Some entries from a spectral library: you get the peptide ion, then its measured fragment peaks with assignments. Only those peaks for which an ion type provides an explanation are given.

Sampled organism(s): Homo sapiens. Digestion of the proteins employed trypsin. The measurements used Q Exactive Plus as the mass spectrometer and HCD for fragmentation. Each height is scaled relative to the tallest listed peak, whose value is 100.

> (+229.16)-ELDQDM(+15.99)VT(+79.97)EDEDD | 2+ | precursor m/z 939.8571
134.04 | 17 y1,
230.17 | 59 whole tag,
249.07 | 20 y2,
359.21 | 30 b1,
360.10 | 10 y3-H2O,
472.30 | 19 b2,
587.32 | 66 b3,
715.38 | 19 b4,
830.41 | 100 b5,
913.44 | 28 b6-CH4SO,
977.44 | 31 b6,
978.44 | 32 b6 M+1
P(correct): 99%

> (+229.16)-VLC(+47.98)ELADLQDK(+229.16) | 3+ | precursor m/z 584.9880
187.07 | 5 internal-AD,
201.12 | 28 internal-DL-CO,
229.12 | 4 internal-DL,
230.17 | 57 whole tag,
244.09 | 4 internal-QD,
301.18 | 17 y3-H2O 2+,
301.24 | 14 a1,
329.24 | 56 b1,
376.27 | 86 y1,
414.33 | 4 a2,
442.32 | 91 b2,
491.30 | 100 y2,
593.32 | 23 b3,
601.35 | 4 y3-H2O,
602.33 | 37 y3-NH3,
619.36 | 51 y3,
694.36 | 10 a4,
722.36 | 55 b4,
732.44 | 10 y4,
835.44 | 4 b5,
847.47 | 7 y5
P(correct): 90%

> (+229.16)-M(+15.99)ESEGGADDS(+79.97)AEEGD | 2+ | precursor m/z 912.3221
134.04 | 90 y1,
191.07 | 45 y2,
230.17 | 19 whole tag,
302.10 | 35 y3-H2O,
442.25 | 24 b2-CH4SO,
506.25 | 28 b2,
529.28 | 21 b3-CH4SO,
593.28 | 22 b3,
658.32 | 53 b4-CH4SO,
715.34 | 36 b5-CH4SO,
722.32 | 78 b4,
772.37 | 59 b6-CH4SO,
779.34 | 45 b5,
836.36 | 86 b6,
843.40 | 59 b7-CH4SO,
879.41 | 24 a7,
907.40 | 100 b7,
958.43 | 97 b8-CH4SO,
1022.43 | 76 b8,
1073.46 | 48 b9-CH4SO,
1206.48 | 33 b10-H3PO4
P(correct): 99%

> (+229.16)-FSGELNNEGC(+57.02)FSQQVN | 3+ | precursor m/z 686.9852
120.08 | 38 Imm-F,
133.04 | 11 Imm-C(cam),
133.06 | 53 y1,
215.10 | 7 y2-NH3,
216.10 | 18 internal-SQ,
218.06 | 11 internal-GC(+57.02),
226.08 | 7 internal-NE-H2O,
228.13 | 10 internal-LN,
230.17 | 44 whole tag,
232.13 | 14 y2,
235.11 | 7 internal-FS,
244.09 | 9 internal-NE,
344.15 | 7 internal-SQQ,
377.24 | 11 b1,
464.27 | 14 b2,
521.29 | 20 b3,
622.34 | 17 a4,
650.33 | 100 b4,
763.42 | 45 b5,
877.46 | 37 b6,
991.50 | 12 b7,
1120.55 | 7 b8,
1177.56 | 7 b9
P(correct): 99%